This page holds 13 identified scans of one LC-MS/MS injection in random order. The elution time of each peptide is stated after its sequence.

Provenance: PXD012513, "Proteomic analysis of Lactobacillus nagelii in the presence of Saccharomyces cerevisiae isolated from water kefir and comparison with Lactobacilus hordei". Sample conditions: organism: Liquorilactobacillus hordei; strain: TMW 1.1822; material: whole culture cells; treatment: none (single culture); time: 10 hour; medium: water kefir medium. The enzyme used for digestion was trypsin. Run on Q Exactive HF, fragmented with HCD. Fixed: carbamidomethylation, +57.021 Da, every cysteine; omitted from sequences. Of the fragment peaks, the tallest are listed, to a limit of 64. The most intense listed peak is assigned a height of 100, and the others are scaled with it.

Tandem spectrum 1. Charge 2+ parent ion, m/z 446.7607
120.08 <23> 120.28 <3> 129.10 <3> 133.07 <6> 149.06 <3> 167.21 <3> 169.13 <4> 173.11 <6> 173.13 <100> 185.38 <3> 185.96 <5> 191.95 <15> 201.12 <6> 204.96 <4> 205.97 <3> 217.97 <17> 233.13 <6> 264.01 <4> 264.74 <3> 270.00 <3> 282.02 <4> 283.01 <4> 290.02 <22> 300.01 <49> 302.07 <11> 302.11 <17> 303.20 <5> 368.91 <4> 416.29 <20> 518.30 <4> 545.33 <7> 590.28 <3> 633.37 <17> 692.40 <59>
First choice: SLFELGVK
Reliability: 98%
Peaks accounted for: 120.08 -> immonium F; 129.10 -> y1-H2O; 173.13 -> a2; 201.12 -> b2; 303.20 -> y3; 416.29 -> y4; 545.33 -> y5; 692.40 -> y6
tR = 83.2 min

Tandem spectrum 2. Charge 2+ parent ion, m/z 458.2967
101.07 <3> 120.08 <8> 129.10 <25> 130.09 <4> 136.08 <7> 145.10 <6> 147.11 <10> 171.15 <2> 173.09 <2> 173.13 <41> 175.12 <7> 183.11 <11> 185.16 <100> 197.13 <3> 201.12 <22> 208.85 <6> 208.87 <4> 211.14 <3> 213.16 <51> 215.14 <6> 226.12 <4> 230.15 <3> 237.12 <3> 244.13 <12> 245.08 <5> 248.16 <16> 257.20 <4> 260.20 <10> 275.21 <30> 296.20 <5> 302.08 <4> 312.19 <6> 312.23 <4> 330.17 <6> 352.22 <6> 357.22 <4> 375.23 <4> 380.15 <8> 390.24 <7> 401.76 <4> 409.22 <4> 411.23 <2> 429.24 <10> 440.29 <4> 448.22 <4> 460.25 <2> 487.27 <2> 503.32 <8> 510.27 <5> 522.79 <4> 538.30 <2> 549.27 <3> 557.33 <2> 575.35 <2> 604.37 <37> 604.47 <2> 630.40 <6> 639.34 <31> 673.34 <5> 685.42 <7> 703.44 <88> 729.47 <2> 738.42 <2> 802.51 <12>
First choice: LVVTLDKK
Reliability: 99%
Peaks accounted for: 129.10 -> y1-H2O; 130.09 -> y1-NH3; 147.11 -> y1; 173.13 -> int. VT-CO; 183.11 -> int. VT-H2O; 185.16 -> a2; 197.13 -> int. TL-H2O; 201.12 -> int. VT; 213.16 -> b2; 215.14 -> int. TL; 244.13 -> int. DK; 257.20 -> y2-H2O; 275.21 -> y2; 312.23 -> b3; 330.17 -> int. TLD; 352.22 -> y6++; 357.22 -> int. LDK; 390.24 -> y3; 401.76 -> y7++; 429.24 -> int. VTLD; 503.32 -> y4; 604.37 -> y5; 685.42 -> y6-H2O; 703.44 -> y6; 802.51 -> y7
tR = 42.7 min

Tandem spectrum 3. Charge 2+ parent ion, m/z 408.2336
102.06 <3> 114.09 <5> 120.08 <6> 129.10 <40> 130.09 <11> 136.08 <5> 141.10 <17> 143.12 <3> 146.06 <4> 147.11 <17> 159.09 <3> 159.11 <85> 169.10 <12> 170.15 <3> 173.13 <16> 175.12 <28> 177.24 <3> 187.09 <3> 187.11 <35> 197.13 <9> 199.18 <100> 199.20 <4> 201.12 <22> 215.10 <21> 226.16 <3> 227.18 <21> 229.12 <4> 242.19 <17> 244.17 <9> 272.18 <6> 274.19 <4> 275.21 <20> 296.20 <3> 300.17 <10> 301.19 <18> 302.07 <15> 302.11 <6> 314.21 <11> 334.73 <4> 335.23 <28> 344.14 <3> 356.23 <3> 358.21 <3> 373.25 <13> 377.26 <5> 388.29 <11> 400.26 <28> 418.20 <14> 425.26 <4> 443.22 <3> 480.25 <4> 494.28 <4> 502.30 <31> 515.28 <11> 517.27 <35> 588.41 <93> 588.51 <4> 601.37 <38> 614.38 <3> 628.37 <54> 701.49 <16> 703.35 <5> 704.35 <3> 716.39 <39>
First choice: VDVEVVR
Reliability: 99%
Peaks accounted for: 102.06 -> immonium E; 175.12 -> y1; 187.11 -> a2; 215.10 -> b2; 274.19 -> y2; 301.19 -> y5++; 344.14 -> int. DVE; 356.23 -> y3-NH3; 373.25 -> y3; 443.22 -> b4; 502.30 -> y4; 601.37 -> y5; 716.39 -> y6
tR = 47.5 min

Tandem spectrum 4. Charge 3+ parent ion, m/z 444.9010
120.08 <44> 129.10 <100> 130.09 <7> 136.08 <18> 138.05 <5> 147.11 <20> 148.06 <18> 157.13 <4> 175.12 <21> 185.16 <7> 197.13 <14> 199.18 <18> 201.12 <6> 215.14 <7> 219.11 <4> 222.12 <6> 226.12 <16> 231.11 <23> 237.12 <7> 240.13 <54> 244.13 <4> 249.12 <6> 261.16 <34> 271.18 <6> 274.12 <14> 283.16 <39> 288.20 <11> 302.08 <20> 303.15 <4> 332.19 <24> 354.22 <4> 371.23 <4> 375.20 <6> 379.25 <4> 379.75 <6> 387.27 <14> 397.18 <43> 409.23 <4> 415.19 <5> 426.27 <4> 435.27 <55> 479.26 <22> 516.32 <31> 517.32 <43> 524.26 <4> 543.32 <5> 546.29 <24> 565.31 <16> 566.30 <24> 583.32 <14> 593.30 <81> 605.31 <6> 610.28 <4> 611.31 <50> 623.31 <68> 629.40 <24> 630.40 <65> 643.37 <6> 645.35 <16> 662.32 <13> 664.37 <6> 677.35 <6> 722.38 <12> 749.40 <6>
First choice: EERPVVGSFANK
Reliability: 99%
Peaks accounted for: 120.08 -> immonium F; 129.10 -> y1-H2O; 130.09 -> y1-NH3; 147.11 -> y1; 197.13 -> int. PV; 219.11 -> int. FA; 240.13 -> y4++; 244.13 -> y2-NH3; 261.16 -> y2; 303.15 -> y6-H2O++; 332.19 -> y3; 375.20 -> b7-H2O++; 397.18 -> b3-H2O; 415.19 -> b3; 479.26 -> y4; 566.30 -> y5; 583.32 -> a5; 593.30 -> b5-H2O; 605.31 -> y6-H2O; 611.31 -> b5; 623.31 -> y6; 722.38 -> y7; 749.40 -> b7-H2O
tR = 42.7 min

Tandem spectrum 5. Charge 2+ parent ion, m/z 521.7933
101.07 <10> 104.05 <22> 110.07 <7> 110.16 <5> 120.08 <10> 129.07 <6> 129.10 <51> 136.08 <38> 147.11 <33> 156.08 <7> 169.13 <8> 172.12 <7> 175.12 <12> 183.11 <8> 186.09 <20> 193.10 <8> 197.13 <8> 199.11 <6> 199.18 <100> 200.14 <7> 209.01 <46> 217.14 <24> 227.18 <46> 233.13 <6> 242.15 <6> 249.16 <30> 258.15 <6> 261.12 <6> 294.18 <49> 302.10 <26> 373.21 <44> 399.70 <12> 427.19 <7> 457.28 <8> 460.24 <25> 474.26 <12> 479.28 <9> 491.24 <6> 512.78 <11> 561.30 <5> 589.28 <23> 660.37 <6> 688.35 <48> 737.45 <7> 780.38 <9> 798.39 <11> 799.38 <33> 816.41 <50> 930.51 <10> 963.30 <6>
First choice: LLQVDTPEK
Reliability: 99%
Peaks accounted for: 101.07 -> immonium Q; 129.10 -> y1-H2O; 147.11 -> y1; 199.11 -> int. TP; 199.18 -> a2; 227.18 -> b2; 242.15 -> int. LQ; 258.15 -> y2-H2O; 373.21 -> y3; 399.70 -> y7-H2O++; 474.26 -> y4; 589.28 -> y5; 688.35 -> y6; 799.38 -> y7-NH3; 816.41 -> y7
tR = 50.0 min

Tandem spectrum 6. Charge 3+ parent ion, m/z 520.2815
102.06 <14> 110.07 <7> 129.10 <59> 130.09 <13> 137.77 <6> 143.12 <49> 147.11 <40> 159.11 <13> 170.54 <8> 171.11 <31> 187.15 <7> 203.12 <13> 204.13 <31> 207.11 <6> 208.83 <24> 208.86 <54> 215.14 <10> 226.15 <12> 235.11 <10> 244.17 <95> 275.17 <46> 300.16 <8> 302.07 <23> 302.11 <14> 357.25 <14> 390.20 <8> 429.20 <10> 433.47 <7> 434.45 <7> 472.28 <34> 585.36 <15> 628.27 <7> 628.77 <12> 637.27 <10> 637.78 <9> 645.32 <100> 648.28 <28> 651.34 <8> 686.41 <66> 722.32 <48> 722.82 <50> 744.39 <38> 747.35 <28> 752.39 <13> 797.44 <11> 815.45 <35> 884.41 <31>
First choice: KTTAAGDVETIDLPK
Reliability: 99%
Peaks accounted for: 102.06 -> immonium E; 129.10 -> y1-H2O; 130.09 -> y1-NH3; 147.11 -> y1; 226.15 -> y2-H2O; 244.17 -> y2; 357.25 -> y3; 472.28 -> y4; 585.36 -> y5; 645.32 -> b7; 686.41 -> y6; 744.39 -> b8; 797.44 -> y7-H2O; 815.45 -> y7
Probable second peptide in the scan: IGIEEMHVEEDAGK, 3+, precursor 519.58. Ions: 171.11 -> b2; 204.13 -> y2; 275.17 -> y3; 390.20 -> y4; 648.28 -> y6; 747.35 -> y7; 884.41 -> y8
tR = 59.6 min

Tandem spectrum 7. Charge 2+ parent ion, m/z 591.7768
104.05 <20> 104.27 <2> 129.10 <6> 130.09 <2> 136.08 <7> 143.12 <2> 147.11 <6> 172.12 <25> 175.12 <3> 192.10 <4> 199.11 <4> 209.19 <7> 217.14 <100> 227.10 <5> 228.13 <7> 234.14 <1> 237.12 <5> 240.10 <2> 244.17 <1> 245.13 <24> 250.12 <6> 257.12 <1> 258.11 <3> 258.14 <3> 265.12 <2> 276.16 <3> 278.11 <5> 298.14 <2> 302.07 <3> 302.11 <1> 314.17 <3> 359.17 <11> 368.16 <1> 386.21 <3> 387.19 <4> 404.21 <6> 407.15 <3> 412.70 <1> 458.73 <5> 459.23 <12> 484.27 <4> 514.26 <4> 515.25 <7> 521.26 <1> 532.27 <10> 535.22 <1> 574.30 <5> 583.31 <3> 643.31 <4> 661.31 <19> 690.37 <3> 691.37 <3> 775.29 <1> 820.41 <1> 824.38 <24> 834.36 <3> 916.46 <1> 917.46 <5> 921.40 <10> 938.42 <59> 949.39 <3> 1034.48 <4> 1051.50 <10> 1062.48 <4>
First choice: MLNYEQQEK
Reliability: 99%
Peaks accounted for: 104.05 -> immonium M; 129.10 -> y1-H2O; 130.09 -> y1-NH3; 136.08 -> immonium Y; 147.11 -> y1; 217.14 -> a2; 228.13 -> int. LN; 240.10 -> int. EQ-H2O; 245.13 -> b2; 250.12 -> int. NY-CO; 257.12 -> int. QQ; 258.11 -> int. EQ; 258.14 -> y2-H2O; 276.16 -> y2; 278.11 -> int. NY; 359.17 -> b3; 386.21 -> y3-H2O; 387.19 -> y3-NH3; 404.21 -> y3; 407.15 -> int. NYE; 412.70 -> y6++; 514.26 -> y4-H2O; 515.25 -> y4-NH3; 532.27 -> y4; 535.22 -> int. NYEQ; 643.31 -> y5-H2O; 661.31 -> y5; 824.38 -> y6; 921.40 -> y7-NH3; 938.42 -> y7; 1034.48 -> y8-NH3; 1051.50 -> y8
tR = 38.6 min

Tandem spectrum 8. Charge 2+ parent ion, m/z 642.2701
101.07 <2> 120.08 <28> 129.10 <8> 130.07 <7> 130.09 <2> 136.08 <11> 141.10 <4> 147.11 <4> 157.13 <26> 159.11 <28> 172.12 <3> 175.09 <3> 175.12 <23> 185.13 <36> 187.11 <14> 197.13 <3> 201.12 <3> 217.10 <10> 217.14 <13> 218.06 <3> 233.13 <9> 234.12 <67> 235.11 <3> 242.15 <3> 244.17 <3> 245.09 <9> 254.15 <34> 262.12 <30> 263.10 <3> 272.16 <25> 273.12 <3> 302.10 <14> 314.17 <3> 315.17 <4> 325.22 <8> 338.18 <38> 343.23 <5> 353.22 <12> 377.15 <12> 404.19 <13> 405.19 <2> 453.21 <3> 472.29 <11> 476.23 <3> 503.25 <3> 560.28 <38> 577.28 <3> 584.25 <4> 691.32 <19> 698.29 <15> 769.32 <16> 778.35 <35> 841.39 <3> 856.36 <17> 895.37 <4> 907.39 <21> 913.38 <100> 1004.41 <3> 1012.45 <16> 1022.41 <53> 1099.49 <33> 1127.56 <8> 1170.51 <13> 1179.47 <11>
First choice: NFDESMGVNDR
Reliability: 99%
Peaks accounted for: 120.08 -> immonium F; 175.12 -> y1; 234.12 -> a2; 245.09 -> b2-NH3; 262.12 -> b2; 273.12 -> y2-NH3; 377.15 -> b3; 404.19 -> y3; 503.25 -> y4; 560.28 -> y5; 691.32 -> y6; 778.35 -> y7; 907.39 -> y8; 1004.41 -> y9-H2O; 1022.41 -> y9
Probable second peptide in the scan: IASVGSANMDYR, 2+, precursor 642.31. Ions: 185.13 -> b2; 272.16 -> b3; 338.18 -> y2; 453.21 -> y3; 584.25 -> y4; 698.29 -> y5; 856.36 -> y7; 913.38 -> y8; 1012.45 -> y9; 1099.49 -> y10; 1170.51 -> y11
tR = 51.0 min

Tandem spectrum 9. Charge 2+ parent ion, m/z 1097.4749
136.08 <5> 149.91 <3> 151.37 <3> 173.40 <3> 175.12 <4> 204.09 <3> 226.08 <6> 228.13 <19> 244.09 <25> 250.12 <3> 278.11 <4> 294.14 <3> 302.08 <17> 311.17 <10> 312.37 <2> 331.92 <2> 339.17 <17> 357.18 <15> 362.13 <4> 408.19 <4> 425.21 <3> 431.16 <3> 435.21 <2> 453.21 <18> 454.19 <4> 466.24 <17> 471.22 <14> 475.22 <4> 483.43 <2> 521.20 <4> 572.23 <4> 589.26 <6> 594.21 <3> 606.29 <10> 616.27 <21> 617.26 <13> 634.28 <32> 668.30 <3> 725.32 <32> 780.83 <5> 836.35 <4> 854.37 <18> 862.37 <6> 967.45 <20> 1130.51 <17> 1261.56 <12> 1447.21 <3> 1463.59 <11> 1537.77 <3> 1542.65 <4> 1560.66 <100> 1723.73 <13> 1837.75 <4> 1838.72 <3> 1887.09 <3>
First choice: ENLNYPSDMYLEGSDQYR
Reliability: 99%
Peaks accounted for: 136.08 -> immonium Y; 175.12 -> y1; 226.08 -> b2-H2O; 228.13 -> int. NL; 244.09 -> b2; 250.12 -> int. NY-CO; 278.11 -> int. NY; 339.17 -> b3-H2O; 357.18 -> b3; 431.16 -> int. PSDM; 453.21 -> b4-H2O; 454.19 -> b4-NH3; 466.24 -> y3; 471.22 -> b4; 606.29 -> a5; 616.27 -> b5-H2O; 617.26 -> b5-NH3; 634.28 -> b5; 668.30 -> y5; 725.32 -> y6; 780.83 -> y13++; 836.35 -> y7-H2O; 854.37 -> y7; 862.37 -> y14++; 967.45 -> y8; 1130.51 -> y9; 1261.56 -> y10; 1463.59 -> y12; 1542.65 -> y13-H2O; 1560.66 -> y13; 1723.73 -> y14; 1837.75 -> y15
tR = 79.0 min

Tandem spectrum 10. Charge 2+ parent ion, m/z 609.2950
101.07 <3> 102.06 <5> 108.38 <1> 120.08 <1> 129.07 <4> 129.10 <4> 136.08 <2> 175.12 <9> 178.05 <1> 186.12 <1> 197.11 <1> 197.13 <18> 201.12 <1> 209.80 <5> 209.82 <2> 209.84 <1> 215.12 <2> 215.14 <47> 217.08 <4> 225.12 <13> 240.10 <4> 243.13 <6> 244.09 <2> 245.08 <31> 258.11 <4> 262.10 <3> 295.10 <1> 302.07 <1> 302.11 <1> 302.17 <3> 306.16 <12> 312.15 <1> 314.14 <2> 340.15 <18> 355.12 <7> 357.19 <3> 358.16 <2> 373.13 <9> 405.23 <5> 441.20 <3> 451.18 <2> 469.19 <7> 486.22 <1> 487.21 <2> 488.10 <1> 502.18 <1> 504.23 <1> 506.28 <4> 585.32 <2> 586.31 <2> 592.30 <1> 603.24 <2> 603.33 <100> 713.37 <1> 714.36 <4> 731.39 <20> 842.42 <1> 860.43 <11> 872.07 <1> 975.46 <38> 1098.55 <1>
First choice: EIDEQPTVMR
Reliability: 99%
Peaks accounted for: 101.07 -> immonium Q; 102.06 -> a1; 175.12 -> y1; 201.12 -> int. TV; 215.14 -> a2; 217.08 -> int. DE-CO; 225.12 -> b2-H2O; 240.10 -> int. EQ-H2O; 243.13 -> b2; 245.08 -> int. DE; 258.11 -> int. EQ; 302.17 -> y5++; 306.16 -> y2; 340.15 -> b3-H2O; 355.12 -> int. DEQ-H2O; 357.19 -> y6-H2O++; 358.16 -> b3; 373.13 -> int. DEQ; 405.23 -> y3; 469.19 -> b4-H2O; 487.21 -> b4; 506.28 -> y4; 585.32 -> y5-H2O; 586.31 -> y5-NH3; 603.33 -> y5; 713.37 -> y6-H2O; 714.36 -> y6-NH3; 731.39 -> y6; 842.42 -> y7-H2O; 860.43 -> y7; 975.46 -> y8
tR = 47.8 min

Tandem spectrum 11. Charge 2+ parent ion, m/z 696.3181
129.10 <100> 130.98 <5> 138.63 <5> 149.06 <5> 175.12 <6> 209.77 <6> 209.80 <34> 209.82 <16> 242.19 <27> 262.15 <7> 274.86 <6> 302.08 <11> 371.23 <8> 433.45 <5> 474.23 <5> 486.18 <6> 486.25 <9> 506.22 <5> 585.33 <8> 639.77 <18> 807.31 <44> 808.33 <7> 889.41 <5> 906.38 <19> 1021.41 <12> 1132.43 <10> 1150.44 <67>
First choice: LKEDVGEDDESR
Reliability: 99%
Peaks accounted for: 175.12 -> y1; 242.19 -> b2; 262.15 -> y2; 371.23 -> b3; 486.25 -> b4; 506.22 -> y4; 585.33 -> b5; 639.77 -> y11++; 807.31 -> y7; 906.38 -> y8; 1021.41 -> y9; 1132.43 -> y10-H2O; 1150.44 -> y10
tR = 27.3 min

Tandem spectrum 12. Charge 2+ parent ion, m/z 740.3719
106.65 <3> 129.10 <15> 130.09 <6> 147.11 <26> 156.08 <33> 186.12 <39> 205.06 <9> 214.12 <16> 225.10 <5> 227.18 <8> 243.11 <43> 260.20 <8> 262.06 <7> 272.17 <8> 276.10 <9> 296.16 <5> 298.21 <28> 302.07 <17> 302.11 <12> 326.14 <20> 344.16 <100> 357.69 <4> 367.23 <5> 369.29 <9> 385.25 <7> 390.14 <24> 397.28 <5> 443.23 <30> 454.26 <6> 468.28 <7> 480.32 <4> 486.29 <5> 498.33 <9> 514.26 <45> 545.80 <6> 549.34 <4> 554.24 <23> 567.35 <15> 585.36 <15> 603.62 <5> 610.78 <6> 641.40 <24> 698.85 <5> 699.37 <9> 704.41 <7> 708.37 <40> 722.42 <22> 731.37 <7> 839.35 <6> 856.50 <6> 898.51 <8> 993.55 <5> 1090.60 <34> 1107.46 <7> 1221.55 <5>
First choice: M[Oxidation]GANPHTNPGNLIK
Reliability: 99%
Peaks accounted for: 129.10 -> y1-H2O; 130.09 -> y1-NH3; 147.11 -> y1; 205.06 -> b2; 243.11 -> int. GAN; 260.20 -> y2; 276.10 -> b3; 326.14 -> b4-CH4SO; 390.14 -> b4; 545.80 -> y10++; 554.24 -> b11++; 610.78 -> b12++; 641.40 -> y6; 708.37 -> parent-CH4SO++; 731.37 -> parent-H2O++; 839.35 -> b8; 856.50 -> y8; 993.55 -> y9; 1090.60 -> y10; 1107.46 -> b11
tR = 40.0 min

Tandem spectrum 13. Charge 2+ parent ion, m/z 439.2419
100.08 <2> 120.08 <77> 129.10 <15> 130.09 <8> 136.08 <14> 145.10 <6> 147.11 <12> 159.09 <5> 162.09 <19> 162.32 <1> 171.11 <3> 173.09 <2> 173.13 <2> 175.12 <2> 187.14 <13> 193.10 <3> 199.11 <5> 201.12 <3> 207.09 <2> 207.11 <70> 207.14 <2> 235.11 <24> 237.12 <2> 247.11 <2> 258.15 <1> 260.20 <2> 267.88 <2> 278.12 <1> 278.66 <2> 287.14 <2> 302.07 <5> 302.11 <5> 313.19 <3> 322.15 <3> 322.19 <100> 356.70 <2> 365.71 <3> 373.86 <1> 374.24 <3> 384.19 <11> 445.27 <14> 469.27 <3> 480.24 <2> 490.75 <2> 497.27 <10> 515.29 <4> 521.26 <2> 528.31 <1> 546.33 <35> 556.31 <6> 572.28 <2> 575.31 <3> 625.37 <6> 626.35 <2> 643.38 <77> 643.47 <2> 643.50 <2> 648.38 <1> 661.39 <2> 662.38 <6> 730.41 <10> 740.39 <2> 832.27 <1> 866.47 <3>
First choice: FSPTANLK
Reliability: 99%
Peaks accounted for: 120.08 -> immonium F; 129.10 -> y1-H2O; 130.09 -> y1-NH3; 145.10 -> int. TA-CO; 147.11 -> y1; 171.11 -> int. PT-CO; 173.09 -> int. TA; 199.11 -> int. PT; 207.11 -> a2; 235.11 -> b2; 260.20 -> y2; 287.14 -> int. TAN; 313.19 -> y6-H2O++; 322.19 -> y6++; 356.70 -> y7-H2O++; 365.71 -> y7++; 374.24 -> y3; 384.19 -> int. PTAN; 445.27 -> y4; 497.27 -> int. PTANL; 528.31 -> y5-H2O; 546.33 -> y5; 625.37 -> y6-H2O; 626.35 -> y6-NH3; 643.38 -> y6; 730.41 -> y7
tR = 47.3 min